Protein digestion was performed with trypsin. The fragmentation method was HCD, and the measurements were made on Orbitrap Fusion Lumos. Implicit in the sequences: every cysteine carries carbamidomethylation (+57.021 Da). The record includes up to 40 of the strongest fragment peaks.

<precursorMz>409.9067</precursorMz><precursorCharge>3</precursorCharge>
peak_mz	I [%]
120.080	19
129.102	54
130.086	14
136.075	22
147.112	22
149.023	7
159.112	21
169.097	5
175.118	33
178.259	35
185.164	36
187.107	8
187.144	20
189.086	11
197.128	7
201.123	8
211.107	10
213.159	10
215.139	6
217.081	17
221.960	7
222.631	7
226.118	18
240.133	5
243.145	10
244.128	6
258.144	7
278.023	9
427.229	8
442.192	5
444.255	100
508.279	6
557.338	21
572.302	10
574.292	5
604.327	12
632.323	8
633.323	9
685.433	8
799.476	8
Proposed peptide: LVSENKIPATR 99%
PTMs: none; Chemical formula: C53H94N16O17; Intensity explained: 37%; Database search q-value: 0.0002; Neutral mass: 1226.698 Da; Residues the ladder does not order: L1-V2, S3-E4, P8-T10
Peaks accounted for: y_1 at 175.118, y_4 at 444.255, y_4++ at 222.631, y_5 at 557.338, y_6 at 685.433, y_7 at 799.476, y_9++ at 508.279, b_2 at 213.159, y_4-NH3 at 427.229, a_2 at 185.164